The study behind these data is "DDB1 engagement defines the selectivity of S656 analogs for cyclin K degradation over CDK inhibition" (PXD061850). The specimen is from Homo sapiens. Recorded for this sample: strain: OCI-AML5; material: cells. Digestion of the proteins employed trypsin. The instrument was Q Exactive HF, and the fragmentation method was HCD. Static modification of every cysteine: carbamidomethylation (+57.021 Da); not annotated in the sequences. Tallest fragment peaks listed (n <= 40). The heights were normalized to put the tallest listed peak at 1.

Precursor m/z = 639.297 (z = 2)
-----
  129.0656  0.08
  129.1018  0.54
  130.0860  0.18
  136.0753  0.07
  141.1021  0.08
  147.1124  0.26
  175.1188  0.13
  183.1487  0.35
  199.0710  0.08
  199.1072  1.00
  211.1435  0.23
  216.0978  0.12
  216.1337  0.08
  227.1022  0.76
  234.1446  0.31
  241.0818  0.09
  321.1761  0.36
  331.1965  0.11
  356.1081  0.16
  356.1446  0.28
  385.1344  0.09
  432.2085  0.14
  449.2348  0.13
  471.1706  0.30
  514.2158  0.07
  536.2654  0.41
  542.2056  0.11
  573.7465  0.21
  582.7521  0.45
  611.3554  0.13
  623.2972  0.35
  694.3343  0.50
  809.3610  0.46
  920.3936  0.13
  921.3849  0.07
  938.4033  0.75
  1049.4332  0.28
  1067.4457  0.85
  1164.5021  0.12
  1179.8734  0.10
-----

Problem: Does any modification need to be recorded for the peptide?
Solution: Negative.

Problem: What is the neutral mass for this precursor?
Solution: 1276.579 Da, obtained as 2 × (m/z − 1.00728).

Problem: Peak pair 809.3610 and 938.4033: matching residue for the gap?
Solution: The residue mass of glutamate (E) is 129.0426, which matches the gap of 129.0423.

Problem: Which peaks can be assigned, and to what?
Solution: 129.1018 y1-H2O, 130.0860 y1-NH3, 147.1124 y1, 183.1487 a2, 199.1072 internal PE-CO, 211.1435 b2, 216.0978 internal SQ, 216.1337 y2-H2O, 227.1022 internal PE, 234.1446 y2, 321.1761 y3, 356.1446 internal PEE, 432.2085 y4-NH3, 449.2348 y4, 471.1706 internal PEED, 536.2654 y5, 542.2056 internal PEEDA, 573.7465 y11-H2O(2+), 582.7521 y11(2+), 623.2972 y6, 694.3343 y7, 809.3610 y8, 920.3936 y9-H2O, 921.3849 y9-NH3, 938.4033 y9, 1049.4332 y10-H2O, 1067.4457 y10, 1164.5021 y11

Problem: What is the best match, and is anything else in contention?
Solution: LPEEDASSQSSK
Probability: 99%

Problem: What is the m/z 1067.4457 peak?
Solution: The peak at m/z 1067.4457 comes from y10, that is, the last 10 residues (EEDASSQSSK), charge 1+.

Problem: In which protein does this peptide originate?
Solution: DNA helicase B (HELB, Q8NG08), residues 702 to 713.

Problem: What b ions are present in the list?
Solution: b2.